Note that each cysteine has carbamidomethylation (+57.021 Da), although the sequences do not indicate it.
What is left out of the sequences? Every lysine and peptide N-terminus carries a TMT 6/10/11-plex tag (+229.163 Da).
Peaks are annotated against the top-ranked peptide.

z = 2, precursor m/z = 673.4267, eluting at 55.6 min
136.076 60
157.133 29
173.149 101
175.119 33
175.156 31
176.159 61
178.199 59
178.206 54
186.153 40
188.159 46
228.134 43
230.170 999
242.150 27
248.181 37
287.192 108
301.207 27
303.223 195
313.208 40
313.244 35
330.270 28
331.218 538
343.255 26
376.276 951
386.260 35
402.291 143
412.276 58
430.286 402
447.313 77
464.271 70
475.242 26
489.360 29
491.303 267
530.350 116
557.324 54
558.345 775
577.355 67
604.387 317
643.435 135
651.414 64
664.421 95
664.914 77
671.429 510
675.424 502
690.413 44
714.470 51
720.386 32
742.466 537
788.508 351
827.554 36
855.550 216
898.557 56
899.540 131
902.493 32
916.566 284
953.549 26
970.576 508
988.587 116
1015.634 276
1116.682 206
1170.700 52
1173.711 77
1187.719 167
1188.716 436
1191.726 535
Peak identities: 376.28 y1 +K, 491.30 y2 +D, 604.39 y3 +L, 675.42 y4 +A, 788.51 y5 +L, 916.57 y6 +Q, 1015.63 y7 +V, 331.22 b1 +T, 430.29 b2 +V, 558.35 b3 +Q, 671.43 b4 +L, 742.47 b5 +A, 855.55 b6 +L, 970.58 b7 +D, 898.56 y6-H2O, 899.54 y6-NH3, 412.28 b2-H2O, 953.55 b7-NH3, 303.22 a1, 402.29 a2, 530.35 a3, 643.44 a4, 714.47 a5, 827.55 a6, 664.42 precursor-H2O^2+, 664.91 precursor-NH3^2+, 228.13 internal VQ, 242.15 internal QL, 230.17 cleaved tag
Proposed peptide: TVQLALDK [99%]
Theoretical neutral mass: 1344.8382 Da; Mass error: +0.4 ppm; Cleavages seen: 7 of 7; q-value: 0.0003; Precursor neutral mass: 1344.839 Da

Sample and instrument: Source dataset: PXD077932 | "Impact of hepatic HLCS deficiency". The sample was taken from Mus musculus. The sample: run type: fraction series; material: liver; genotype: Hlcs floxed; time: 24 h fasted; tmt mix: eGFP-injected control and iCre-injected Hlcs liver knockout; fraction: 9. Peptides were generated by digestion with trypsin. Precursors were fragmented using HCD; instrument: Orbitrap Fusion Lumos.